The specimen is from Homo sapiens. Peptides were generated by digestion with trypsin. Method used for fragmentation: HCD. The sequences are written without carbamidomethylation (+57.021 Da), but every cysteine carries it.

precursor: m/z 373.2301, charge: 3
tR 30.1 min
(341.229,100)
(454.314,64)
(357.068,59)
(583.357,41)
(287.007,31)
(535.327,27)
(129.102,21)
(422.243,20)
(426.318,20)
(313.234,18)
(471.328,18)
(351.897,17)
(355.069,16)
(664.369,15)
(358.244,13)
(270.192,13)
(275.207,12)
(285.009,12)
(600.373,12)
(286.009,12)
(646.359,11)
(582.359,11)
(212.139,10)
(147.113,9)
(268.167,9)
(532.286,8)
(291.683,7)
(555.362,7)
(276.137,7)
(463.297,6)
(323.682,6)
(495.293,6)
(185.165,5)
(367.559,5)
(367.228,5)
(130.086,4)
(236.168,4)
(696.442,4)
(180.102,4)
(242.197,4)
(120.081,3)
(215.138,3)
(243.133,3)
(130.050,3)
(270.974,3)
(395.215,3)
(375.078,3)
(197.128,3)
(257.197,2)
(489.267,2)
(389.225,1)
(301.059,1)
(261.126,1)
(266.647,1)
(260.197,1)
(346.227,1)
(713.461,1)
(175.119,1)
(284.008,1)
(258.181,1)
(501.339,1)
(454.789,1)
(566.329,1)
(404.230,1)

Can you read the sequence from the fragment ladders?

The 3+ precursor at m/z 373.2301 corresponds to a neutral mass of 1116.668 Da.

y ladder (C-terminus first), start = water + proton (19.018):
y1 147.113: +128.095 = K
y2 275.207: +128.094 = K
y3 422.243: +147.036 = M(+15.99)
y4 535.327: +113.084 = L/I
y5 664.369: +129.042 = E
Beyond the last y ion, up to the whole peptide (MH+): 453.31 = residues left unassigned

The b-ion series, read from the N-terminus, with a start of 1.007 (one proton):
b2 270.192: +269.185 = a gap, perhaps L/I + R
b3 341.229: +71.037 = A
b4 454.314: +113.085 = L/I
b5 583.357: +129.043 = E
b6 696.442: +113.085 = L/I
Gap between the last b ion and the whole peptide (MH+, less water): 403.22 = residues left unassigned

These steps get as far as [269.185 Da]ALELM[+15.9949]KK, leaving the gaps open. Leu and Ile weigh the same, so both are written L.

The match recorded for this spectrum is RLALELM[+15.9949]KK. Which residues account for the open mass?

269.185: RL, 269.185 by calculation
Calculated mass 1116.669 Da; observed 1116.668 Da.

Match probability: 0.99
Peak assignments:
ion	m/z
y1	147.113
y2	275.207
y3	422.243
y4	535.327
y4^2+	268.167
y5	664.369
b2	270.192
b3	341.229
b4	454.314
b5	583.357
b6	696.442
y1-H2O	129.102
y1-NH3	130.086
y2-H2O	257.197
y2-NH3	258.181
y3-CH4SO	358.244
y3-H2O	404.230
y4-CH4SO	471.328
y4-CH4SO^2+	236.168
y5-CH4SO	600.373
y5-H2O	646.359
y5-H2O^2+	323.682
b5-NH3	566.329
a2	242.197
a3	313.234
a4	426.318
a5	555.362
precursor-CH4SO^3+	351.897
precursor-H2O^3+	367.228
int LE-CO	215.138
int LE	243.133
int LM[+15.9949]	261.126
int M[+15.9949]K	276.137
precursor-H2O^3+ M+1	367.559